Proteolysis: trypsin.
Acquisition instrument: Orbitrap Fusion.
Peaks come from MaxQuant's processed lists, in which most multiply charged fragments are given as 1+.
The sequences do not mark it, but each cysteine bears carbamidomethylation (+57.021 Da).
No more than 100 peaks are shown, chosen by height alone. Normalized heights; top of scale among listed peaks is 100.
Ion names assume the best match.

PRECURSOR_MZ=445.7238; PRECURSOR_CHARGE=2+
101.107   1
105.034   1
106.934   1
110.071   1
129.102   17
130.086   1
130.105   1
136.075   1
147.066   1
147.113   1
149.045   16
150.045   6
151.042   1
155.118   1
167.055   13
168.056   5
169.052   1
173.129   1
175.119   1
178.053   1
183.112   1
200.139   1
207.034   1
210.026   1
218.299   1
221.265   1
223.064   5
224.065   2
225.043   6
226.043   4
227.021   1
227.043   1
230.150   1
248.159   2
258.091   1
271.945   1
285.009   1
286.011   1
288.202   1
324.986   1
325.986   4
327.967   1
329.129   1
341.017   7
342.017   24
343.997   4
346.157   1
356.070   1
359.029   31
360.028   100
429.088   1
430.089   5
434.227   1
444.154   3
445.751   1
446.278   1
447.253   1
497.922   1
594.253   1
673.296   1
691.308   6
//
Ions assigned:
y1	147.113
y2	248.159
y4	434.227
y5	594.253
y6	691.308
y6++	346.157
b2	200.139
y1-H2O	129.102
y1-NH3	130.086
y2-H2O	230.150
y6-H2O	673.296
b2-NH3	183.112
imm. K	101.107
y1-H2O isotope	130.105
Call: AKPCADTK (0.55)
Measured neutral mass: 889.433 Da